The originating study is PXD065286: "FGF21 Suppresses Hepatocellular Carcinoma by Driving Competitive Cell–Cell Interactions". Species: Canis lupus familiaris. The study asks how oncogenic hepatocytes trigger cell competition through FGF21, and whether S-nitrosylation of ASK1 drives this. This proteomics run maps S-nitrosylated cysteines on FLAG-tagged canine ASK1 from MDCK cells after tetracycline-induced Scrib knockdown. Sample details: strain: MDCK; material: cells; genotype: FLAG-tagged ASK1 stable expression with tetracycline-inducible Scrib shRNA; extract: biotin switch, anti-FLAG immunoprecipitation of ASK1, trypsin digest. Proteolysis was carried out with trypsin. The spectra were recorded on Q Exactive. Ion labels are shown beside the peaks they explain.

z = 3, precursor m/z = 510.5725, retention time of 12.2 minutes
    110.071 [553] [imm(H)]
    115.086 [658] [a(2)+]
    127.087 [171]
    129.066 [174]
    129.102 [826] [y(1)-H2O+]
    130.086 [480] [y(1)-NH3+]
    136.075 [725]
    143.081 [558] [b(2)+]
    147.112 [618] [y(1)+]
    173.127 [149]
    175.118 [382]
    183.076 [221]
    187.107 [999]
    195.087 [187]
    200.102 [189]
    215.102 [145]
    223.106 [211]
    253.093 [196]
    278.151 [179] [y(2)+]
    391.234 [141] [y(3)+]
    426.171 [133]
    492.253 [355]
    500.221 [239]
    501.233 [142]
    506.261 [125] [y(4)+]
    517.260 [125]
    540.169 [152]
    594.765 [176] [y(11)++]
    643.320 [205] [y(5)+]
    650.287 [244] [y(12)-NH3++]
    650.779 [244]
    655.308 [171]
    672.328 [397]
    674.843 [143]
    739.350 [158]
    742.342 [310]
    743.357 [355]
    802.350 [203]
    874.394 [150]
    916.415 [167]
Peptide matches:
1. AAAQGDGSTQHDLMK - 99%
Modified residues: none
Elemental formula: C61H100N20O24S
Explained intensity: 40%
Cleavages seen: 7 of 14
Precursor neutral mass: 1528.696 Da